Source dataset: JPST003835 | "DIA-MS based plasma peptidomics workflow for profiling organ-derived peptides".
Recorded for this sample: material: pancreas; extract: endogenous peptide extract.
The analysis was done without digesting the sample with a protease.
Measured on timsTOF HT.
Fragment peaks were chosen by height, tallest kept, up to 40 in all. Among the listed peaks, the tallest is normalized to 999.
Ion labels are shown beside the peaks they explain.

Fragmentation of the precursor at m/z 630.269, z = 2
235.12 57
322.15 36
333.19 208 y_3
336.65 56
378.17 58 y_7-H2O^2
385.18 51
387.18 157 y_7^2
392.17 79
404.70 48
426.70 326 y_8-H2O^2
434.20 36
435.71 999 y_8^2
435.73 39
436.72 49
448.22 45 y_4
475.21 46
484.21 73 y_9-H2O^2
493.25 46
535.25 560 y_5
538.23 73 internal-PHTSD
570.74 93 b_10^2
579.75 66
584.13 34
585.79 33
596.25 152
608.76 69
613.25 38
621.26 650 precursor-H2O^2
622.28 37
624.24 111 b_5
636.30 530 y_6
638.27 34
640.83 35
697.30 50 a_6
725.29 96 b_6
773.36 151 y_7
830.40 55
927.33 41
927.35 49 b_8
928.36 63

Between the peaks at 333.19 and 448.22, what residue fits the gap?
The spacing comes out at 115.03. That corresponds to aspartate (D), residue mass 115.03.

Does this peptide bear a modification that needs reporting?
Yes, this peptide has cyclisation to pyroglutamate on the N-terminus.

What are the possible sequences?
(-17.03)-QYDPHTSDGRT, probability 99%